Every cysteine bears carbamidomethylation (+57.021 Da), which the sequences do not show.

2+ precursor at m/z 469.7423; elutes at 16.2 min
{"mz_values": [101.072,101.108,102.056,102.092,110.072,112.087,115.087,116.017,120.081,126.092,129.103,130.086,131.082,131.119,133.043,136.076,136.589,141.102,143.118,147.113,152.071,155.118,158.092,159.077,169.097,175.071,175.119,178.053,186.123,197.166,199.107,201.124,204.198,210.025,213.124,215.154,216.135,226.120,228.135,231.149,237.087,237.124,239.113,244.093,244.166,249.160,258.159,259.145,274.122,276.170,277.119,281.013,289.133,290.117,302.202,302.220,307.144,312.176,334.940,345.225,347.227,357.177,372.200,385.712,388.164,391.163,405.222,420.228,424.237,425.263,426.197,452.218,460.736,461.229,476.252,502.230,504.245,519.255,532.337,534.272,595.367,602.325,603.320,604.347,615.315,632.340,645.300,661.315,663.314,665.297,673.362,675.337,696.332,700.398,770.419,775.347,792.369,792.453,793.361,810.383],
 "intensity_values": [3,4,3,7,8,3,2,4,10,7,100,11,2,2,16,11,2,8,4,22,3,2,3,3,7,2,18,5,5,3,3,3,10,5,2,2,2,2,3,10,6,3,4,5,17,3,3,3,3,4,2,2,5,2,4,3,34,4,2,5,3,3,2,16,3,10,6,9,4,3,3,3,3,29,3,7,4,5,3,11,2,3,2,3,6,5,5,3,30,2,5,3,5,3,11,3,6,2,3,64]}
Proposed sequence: KFENLCK
Confidence in the match: 99%
Monoisotopic mass: 937.4691 Da; Precursor error: +1.0 ppm; Measured neutral mass: 937.470 Da; Specificity: one end was not made by the enzyme; Order not fixed by the main ion series: none
Explained peaks: 147.113: y_1 | 307.144: y_2 | 420.228: y_3 | 534.272: y_4 | 663.314: y_5 | 810.383: y_6 | 276.170: b_2 | 519.255: b_4 | 632.340: b_5 | 792.369: b_6 | 129.103: y_1-H2O | 130.086: y_1-NH3 | 289.133: y_2-H2O | 290.117: y_2-NH3 | 645.300: y_5-H2O | 793.361: y_6-NH3 | 258.159: b_2-H2O | 259.145: b_2-NH3 | 502.230: b_4-NH3 | 615.315: b_5-NH3 | 775.347: b_6-NH3 | 101.108: a_1 | 604.347: a_5 | 460.736: precursor-H2O(2+) | 461.229: precursor-NH3(2+) | 357.177: int. ENL | 388.164: int. NLC | 391.163: int. FEN | 504.245: int. FENL | 102.056: E immonium | 120.081: F immonium | 133.043: C(cam) immonium

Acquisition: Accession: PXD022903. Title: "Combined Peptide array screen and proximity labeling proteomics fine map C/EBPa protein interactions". The origin of the sample is Homo sapiens. Proteolysis was carried out with trypsin. The experiment used HCD for fragmentation.